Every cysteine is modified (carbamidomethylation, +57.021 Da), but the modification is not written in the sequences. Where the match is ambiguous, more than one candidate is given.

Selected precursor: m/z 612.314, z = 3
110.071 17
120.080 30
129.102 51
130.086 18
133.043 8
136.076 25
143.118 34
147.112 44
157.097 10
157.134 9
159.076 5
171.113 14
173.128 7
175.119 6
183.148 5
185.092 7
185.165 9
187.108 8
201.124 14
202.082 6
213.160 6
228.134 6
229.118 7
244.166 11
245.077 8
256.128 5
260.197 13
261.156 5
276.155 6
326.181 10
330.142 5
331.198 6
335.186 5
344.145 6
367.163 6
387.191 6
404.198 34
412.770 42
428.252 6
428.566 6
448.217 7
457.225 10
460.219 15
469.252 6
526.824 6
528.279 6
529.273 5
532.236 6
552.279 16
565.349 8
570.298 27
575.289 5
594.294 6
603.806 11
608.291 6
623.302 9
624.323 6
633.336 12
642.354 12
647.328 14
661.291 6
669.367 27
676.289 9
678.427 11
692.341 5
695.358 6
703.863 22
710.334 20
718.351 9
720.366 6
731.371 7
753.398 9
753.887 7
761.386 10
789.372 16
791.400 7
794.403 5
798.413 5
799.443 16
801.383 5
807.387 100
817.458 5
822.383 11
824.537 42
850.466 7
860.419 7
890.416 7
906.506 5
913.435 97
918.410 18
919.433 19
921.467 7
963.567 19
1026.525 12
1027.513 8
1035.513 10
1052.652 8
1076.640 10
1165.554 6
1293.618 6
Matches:
1) SNQVLSGNEEDFVRLK (90%)
Modifications: none | Elemental formula: C78H127N23O28 | Theoretical neutral mass: 1833.9221 Da | Protein match: Interleukin-6 receptor subunit beta (Il6st, Q00560) | Position in protein: 832-847 | Organism: Mus musculus | Observed mass: 1833.920 Da
Peak annotations:
m/z 120.080: immonium F
m/z 129.102: y1-H2O
m/z 130.086: y1-NH3
m/z 147.112: y1
m/z 202.082: b2
m/z 260.197: y2
m/z 330.142: b3
m/z 575.289: y9²⁺
m/z 603.806: y10²⁺
m/z 647.328: y11²⁺
m/z 695.358: y12-NH3²⁺
m/z 703.863: y12²⁺
m/z 753.398: y13²⁺
m/z 906.506: y7
m/z 1293.618: y11
Likely interfering peptide: SRGPATVEDLPSAFEEK (3+, m/z 611.64): y2 276.155, b5 469.252, b6 570.298, y5 623.302, b7 669.367, y6 710.334, b8 798.413, y7 807.387, b9 913.435, b10 1026.525

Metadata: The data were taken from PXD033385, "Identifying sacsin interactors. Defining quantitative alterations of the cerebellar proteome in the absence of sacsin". The study's record names Homo sapiens and Mus musculus. Sample details: strain: C57BL/6; material: cerebellum; genotype: Sacs knockout; extract: whole tissue lysate (8 M urea); method: Orbitrap Exploris 480. Digested with trypsin. Which fragmentation method? HCD.